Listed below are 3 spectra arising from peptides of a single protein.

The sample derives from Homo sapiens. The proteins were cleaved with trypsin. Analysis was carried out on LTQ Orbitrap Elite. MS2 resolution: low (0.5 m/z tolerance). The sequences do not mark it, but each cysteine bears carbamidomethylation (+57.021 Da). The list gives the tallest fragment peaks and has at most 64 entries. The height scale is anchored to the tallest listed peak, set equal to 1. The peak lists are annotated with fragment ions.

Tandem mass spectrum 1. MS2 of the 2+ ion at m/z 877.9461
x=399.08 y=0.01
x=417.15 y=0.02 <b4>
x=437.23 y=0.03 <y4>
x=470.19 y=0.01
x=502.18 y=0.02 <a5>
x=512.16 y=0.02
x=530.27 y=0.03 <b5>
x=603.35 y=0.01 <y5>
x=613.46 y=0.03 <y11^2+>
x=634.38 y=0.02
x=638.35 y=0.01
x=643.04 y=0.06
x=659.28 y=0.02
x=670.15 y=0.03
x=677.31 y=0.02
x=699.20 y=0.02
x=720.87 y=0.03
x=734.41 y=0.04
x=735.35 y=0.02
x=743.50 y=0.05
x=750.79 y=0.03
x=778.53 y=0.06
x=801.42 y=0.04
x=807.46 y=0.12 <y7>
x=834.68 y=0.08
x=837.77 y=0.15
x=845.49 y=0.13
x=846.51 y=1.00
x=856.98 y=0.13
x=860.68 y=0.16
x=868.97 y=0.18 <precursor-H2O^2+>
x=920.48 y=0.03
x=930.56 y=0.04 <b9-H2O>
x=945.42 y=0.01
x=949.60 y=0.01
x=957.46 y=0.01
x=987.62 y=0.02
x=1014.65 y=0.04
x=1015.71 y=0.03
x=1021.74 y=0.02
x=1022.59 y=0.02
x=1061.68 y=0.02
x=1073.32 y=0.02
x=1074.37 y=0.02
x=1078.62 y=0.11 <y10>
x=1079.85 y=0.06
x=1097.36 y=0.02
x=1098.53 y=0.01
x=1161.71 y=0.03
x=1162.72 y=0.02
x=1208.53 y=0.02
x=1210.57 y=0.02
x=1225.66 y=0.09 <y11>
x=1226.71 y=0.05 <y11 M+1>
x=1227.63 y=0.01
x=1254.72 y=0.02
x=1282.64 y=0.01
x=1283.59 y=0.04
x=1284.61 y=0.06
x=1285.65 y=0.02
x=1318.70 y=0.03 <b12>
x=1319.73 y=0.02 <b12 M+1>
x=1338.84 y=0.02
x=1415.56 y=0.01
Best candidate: TGEEIFGTIGM[+15.9949]R[+10.0083]PNAK[+8.0142]
Chance of being right: 99%

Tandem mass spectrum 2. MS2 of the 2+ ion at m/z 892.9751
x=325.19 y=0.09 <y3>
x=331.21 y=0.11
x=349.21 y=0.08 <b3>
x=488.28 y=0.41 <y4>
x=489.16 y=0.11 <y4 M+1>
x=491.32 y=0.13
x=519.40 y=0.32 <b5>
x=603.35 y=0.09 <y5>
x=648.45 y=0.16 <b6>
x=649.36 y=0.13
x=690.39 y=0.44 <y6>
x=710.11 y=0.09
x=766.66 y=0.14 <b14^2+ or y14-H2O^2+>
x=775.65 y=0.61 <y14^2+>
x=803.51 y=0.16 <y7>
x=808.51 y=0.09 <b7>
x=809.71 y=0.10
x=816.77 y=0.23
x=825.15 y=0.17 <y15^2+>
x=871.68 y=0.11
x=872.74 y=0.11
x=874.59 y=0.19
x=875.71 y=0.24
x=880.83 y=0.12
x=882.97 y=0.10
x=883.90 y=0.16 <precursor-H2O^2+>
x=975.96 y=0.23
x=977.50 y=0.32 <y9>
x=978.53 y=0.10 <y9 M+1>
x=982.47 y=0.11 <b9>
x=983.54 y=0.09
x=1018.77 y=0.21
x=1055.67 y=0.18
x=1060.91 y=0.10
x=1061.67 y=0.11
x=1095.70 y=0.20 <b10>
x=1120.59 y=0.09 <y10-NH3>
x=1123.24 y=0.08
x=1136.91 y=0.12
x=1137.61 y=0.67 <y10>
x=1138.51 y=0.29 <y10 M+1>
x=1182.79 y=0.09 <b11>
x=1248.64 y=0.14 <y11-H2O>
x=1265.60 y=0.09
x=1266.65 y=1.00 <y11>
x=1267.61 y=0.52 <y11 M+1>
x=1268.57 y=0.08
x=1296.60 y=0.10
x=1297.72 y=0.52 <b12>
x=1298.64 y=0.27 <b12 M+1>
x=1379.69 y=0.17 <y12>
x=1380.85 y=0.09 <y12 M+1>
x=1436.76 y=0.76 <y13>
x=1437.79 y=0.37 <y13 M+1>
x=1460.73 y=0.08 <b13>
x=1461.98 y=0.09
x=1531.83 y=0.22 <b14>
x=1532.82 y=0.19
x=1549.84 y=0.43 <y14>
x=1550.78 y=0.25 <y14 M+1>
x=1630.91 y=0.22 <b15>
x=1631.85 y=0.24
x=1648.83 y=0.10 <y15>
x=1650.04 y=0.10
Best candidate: K[+8.0142]VIGIECSSISDYAVK[+8.0142]
Chance of being right: 99%

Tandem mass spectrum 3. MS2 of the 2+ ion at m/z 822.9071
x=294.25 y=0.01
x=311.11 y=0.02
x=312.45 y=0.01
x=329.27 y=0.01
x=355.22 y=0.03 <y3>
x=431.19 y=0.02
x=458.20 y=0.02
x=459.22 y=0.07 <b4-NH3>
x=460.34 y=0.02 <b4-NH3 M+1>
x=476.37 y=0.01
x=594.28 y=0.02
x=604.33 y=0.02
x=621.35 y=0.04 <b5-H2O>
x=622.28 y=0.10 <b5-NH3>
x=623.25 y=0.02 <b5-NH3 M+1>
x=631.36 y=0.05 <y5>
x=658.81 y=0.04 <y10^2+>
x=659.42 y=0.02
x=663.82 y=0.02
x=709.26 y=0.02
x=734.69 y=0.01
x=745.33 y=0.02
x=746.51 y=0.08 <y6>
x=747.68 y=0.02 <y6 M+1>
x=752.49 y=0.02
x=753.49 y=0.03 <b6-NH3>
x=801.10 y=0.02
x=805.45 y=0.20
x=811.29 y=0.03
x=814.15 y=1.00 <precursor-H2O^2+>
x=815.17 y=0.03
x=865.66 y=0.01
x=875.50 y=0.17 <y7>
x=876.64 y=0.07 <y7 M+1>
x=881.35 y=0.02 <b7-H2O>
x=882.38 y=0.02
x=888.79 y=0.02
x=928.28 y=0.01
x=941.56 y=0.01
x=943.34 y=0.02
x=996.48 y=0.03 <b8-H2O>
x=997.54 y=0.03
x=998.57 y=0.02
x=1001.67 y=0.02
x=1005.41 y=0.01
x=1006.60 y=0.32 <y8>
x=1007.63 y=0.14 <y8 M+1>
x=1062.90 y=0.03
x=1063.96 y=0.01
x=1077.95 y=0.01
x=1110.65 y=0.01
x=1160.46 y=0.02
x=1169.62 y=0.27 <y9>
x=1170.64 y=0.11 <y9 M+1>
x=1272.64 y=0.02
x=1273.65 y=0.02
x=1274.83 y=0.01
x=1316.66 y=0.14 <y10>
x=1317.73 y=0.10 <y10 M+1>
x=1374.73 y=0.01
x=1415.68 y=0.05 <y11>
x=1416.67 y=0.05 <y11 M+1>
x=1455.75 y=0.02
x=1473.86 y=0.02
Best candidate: QTVFYMEDYLTVK[+8.0142]
Chance of being right: 99%

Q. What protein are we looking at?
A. Protein arginine N-methyltransferase 1 (PRMT1, Q99873).

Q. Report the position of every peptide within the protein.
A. KVIGIECSSISDYAVK (113-128), QTVFYMEDYLTVK (314-326), TGEEIFGTIGMRPNAK (327-342).

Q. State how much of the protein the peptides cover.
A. They account for 45 of the protein's 371 residues (12%).